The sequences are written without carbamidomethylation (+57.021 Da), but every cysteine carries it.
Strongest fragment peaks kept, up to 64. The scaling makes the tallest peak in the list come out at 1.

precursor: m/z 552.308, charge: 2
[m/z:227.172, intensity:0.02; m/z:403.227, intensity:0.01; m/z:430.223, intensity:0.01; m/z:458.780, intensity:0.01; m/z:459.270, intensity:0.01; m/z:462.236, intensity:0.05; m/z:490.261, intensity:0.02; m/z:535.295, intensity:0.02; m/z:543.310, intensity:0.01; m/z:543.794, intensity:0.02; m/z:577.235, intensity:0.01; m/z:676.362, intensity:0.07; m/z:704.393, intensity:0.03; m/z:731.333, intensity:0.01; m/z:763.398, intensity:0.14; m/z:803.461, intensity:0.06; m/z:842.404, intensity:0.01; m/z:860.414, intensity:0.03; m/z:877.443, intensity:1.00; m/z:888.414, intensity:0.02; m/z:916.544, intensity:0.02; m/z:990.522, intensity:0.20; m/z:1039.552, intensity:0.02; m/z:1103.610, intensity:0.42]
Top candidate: IINSK[+86.0368]WEK
Certainty: 90%
Modified residues: hydroxyisobutyrylation on K5 | Formula: C51H82N12O15 | Matched intensity: 88% | Bonds covered: 5 of 7 | Source protein: Alpha-actinin-4 (Actn4, P57780) | Measured neutral mass: 1102.601 Da | Termini: one end was not made by the enzyme | Order taken from the database: W6-K8
Identified fragments: 227.172 -> b2, 430.223 -> y6-H2O^2, 462.236 -> y3, 543.310 -> p-H2O^2, 543.794 -> p-NH3^2, 676.362 -> y4, 763.398 -> y5, 860.414 -> y6-NH3, 877.443 -> y6, 990.522 -> y7, 1103.610 -> p

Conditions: This sample is of Mus musculus origin. Experimental condition: material: kidney. Digestion of the proteins employed trypsin. Mass spectrometer: timsTOF Pro. The software merged each recognised isotope cluster into one peak at charge 1.